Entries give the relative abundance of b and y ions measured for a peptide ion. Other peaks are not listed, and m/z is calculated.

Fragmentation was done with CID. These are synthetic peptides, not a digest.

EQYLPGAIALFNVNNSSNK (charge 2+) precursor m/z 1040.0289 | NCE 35
348.188 1 = y(3)
421.172 6 = b(3)
435.220 2 = y(4)
512.246 1 = y(9)++
534.256 7 = b(4)
549.263 2 = y(5)
604.307 1 = y(11)++
631.309 1 = b(5)
660.849 1 = y(12)++
663.306 12 = y(6)
688.330 1 = b(6)
696.367 1 = y(13)++
759.367 6 = b(7)
762.374 6 = y(7)
872.451 14 = b(8)
876.417 28 = y(8)
943.488 10 = b(9)
975.508 1 = y(18)++
1023.485 31 = y(9)
1056.572 7 = b(10)
1136.569 22 = y(10)
1203.641 11 = b(11)
1207.607 43 = y(11)
1317.684 2 = b(12)
1320.691 18 = y(12)
1391.728 3 = y(13)
1416.752 5 = b(13)
1448.749 4 = y(14)
1530.795 2 = b(14)
1545.802 100 = y(15)
1644.838 1 = b(15)
1658.886 5 = y(16)
1731.870 1 = b(16)
1818.902 1 = b(17)
1821.949 1 = y(17)
1932.945 1 = b(18)

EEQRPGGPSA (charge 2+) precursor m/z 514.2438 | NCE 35
177.087 1 = y(2)
259.092 3 = b(2)
274.140 24 = y(3)
321.172 1 = y(7)++
331.161 7 = y(4)
377.678 1 = b(7)++
385.201 8 = y(8)++
387.151 2 = b(3)
388.183 2 = y(5)
426.204 1 = b(8)++
449.723 2 = y(9)++
469.720 9 = b(9)++
485.235 100 = y(6)
543.252 17 = b(4)
640.305 1 = b(5)
641.337 35 = y(7)
697.326 1 = b(6)
754.348 4 = b(7)
769.395 11 = y(8)
851.401 1 = b(8)
898.438 1 = y(9)
938.433 1 = b(9)

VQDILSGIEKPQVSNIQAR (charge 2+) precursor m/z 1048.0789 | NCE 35
343.161 4 = b(3)
374.215 2 = y(3)
456.245 3 = b(4)
487.299 2 = y(4)
506.780 1 = y(9)++
542.306 1 = b(10)++
569.329 2 = b(5)
570.828 1 = y(10)++
601.342 2 = y(5)
635.349 1 = y(11)++
656.361 1 = b(6)
688.374 12 = y(6)
704.396 1 = b(13)++
713.383 4 = b(7)
720.402 2 = y(13)++
763.918 4 = y(14)++
787.442 5 = y(7)
820.460 7 = y(15)++
826.467 5 = b(8)
861.475 1 = b(16)++
877.002 20 = y(16)++
915.501 2 = y(8)
925.505 1 = b(17)++
934.515 9 = y(17)++
955.509 5 = b(9)
998.545 2 = y(18)++
1012.553 100 = y(9)
1083.604 2 = b(10)
1140.648 28 = y(10)
1180.657 1 = b(11)
1269.691 28 = y(11)
1308.716 1 = b(12)
1382.775 6 = y(12)
1407.784 3 = b(13)
1439.797 13 = y(13)
1494.816 1 = b(14)
1526.828 14 = y(14)
1608.859 1 = b(15)
1639.913 5 = y(15)
1721.943 1 = b(16)
1752.997 1 = y(16)
1850.002 1 = b(17)
1868.024 1 = y(17)
1921.039 1 = b(18)
1996.082 1 = y(18)

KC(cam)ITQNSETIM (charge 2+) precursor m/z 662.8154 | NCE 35
263.142 19 = y(2)
316.165 1 = b(5)++
364.190 5 = y(3)
373.187 2 = b(6)++
402.217 17 = b(3)
416.703 1 = b(7)++
481.224 2 = b(8)++
493.233 4 = y(4)
503.265 12 = b(4)
531.748 60 = b(9)++
580.265 100 = y(5)
588.290 98 = b(10)++
631.323 54 = b(5)
694.308 9 = y(6)
745.366 11 = b(6)
822.366 12 = y(7)
832.398 11 = b(7)
923.414 20 = y(8)
961.441 34 = b(8)
1036.498 2 = y(9)
1062.488 62 = b(9)
1175.573 22 = b(10)
1196.529 1 = y(10)